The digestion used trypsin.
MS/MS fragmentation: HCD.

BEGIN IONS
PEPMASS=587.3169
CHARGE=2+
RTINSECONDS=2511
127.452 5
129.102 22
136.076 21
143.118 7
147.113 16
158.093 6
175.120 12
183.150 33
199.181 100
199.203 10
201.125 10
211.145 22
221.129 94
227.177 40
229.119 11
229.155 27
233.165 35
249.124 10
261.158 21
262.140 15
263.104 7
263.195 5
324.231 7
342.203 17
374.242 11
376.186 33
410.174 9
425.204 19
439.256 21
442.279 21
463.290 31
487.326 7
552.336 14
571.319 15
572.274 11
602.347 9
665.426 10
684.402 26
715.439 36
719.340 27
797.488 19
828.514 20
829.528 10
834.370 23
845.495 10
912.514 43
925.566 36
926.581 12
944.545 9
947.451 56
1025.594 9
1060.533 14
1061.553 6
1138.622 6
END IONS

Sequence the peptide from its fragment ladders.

The 2+ precursor ion, m/z 587.3169, has neutral mass 1172.619 Da.

Take water plus a proton (19.018) as the start and read the y series from the C-terminus:
y1 147.113: +128.095 = K
y2 262.140: +115.027 = D
y3 425.204: +163.064 = Y
y4 572.274: +147.070 = F
y5 719.340: +147.066 = F
y6 834.370: +115.030 = D
y7 947.451: +113.081 = L/I
y8 1060.533: +113.082 = L/I
From the last y ion up to MH+: 113.09 = L/I

b ions in order from the N-terminus, measured from a proton (1.007):
b2 227.177: +226.170 = tentatively L/I + L/I
b ion 602.347: +375.170 = a gap, left open

The matching peptide is LLLDFFYDK; 1172.612 Da is its calculated mass. The masses do not tell L from I, so that choice is not read from the ladders.

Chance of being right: 99%
Fragment matches:
129.102	y1-H2O
136.076	imm(Y)
147.113	y1
199.181	a2
227.177	b2
262.140	y2
342.203	internal-LLD
410.174	internal-DFF
425.204	y3
572.274	y4
602.347	b5
719.340	y5
834.370	y6
947.451	y7
1060.533	y8
Probably mixed in: FLDLLEPLGR (2+, m/z 586.84): y1 175.120, b3 376.186, y4 442.279, y5 571.319, y6 684.402, y7 797.488, y8 912.514, y9 1025.594